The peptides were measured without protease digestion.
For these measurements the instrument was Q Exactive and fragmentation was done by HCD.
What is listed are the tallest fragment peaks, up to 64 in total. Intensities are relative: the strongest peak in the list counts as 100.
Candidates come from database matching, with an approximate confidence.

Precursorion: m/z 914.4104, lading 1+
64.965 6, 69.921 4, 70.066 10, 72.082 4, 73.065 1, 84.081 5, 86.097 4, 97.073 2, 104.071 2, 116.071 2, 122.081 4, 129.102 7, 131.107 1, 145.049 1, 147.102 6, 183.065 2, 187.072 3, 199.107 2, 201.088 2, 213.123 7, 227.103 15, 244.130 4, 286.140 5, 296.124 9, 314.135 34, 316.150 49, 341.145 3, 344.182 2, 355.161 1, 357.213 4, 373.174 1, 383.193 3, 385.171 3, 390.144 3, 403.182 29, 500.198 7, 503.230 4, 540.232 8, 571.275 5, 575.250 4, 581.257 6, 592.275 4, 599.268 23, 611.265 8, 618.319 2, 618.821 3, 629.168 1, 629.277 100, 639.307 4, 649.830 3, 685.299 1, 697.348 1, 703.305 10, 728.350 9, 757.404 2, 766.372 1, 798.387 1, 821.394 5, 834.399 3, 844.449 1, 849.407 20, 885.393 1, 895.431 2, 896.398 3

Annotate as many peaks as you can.
y3 = 316.150; y4 = 403.182; y6 = 629.277; y7 = 728.350; b2 = 187.072; b3 = 286.140; b4 = 383.193; b6 = 599.268; y2-H2O = 201.088; y4-H2O = 385.171; y6-H2O = 611.265; b6-H2O = 581.257; a6 = 571.275; precursor-H2O = 896.398; internal-PE-CO = 199.107; internal-PE = 227.103; internal-PES-H2O = 296.124; internal-PES = 314.135; internal-PESPE = 540.232; Imm-P = 70.066; Imm-V = 72.082

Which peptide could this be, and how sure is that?
* GEVPESPEA 0.99

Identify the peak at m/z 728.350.
The peak at m/z 728.350 is the ion y7, which here means the last 7 residues (VPESPEA), charge 1+.